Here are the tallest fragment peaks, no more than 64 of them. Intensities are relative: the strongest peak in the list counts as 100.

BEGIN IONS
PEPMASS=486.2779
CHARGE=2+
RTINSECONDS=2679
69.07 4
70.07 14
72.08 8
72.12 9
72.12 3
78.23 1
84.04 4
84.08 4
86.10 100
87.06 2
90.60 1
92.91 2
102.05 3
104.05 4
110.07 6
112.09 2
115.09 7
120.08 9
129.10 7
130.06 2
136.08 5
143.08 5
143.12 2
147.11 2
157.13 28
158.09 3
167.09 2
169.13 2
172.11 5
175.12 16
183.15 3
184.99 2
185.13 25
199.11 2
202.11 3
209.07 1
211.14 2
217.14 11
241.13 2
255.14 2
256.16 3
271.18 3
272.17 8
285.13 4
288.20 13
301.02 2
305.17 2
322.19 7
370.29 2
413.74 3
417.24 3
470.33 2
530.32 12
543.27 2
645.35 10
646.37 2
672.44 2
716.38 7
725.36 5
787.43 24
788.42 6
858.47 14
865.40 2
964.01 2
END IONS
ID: IAAADLEIR (0.99)
Mods: none; Molecular formula: C42H74N12O14; Precursor error: -3.6 ppm; Intensity explained: 61%; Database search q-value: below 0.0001; Source protein: Transcription-repair-coupling factor (mfd, A0A0K2GJ73); Precursor neutral mass: 970.541 Da
Assigned peaks:
175.12: y1
288.20: y2
417.24: y3
530.32: y4
645.35: y5
716.38: y6
787.43: y7
858.47: y8
185.13: b2
256.16: b3
158.09: y1-17
271.18: y2-17
157.13: a2
115.09: int(AA-28)
143.08: int(AA)
84.04: imm. E-18
86.10: imm. L/I
102.05: imm. E
112.09: imm. R-17

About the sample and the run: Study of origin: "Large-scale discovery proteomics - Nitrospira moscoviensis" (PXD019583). The sample analysed here came from Nitrospira moscoviensis. Experimental condition: run type: fraction series; strain: M-1; genome: NZ_CP011801.1; material: cells; medium: NOB mineral salts medium with nitrite; setting: membrane bioreactor, steady state; extract: soluble protein fraction, high pH reversed-phase fractionated; fraction: high pH fraction 8. Peptides were generated by digestion with trypsin. Which instrument? Q Exactive.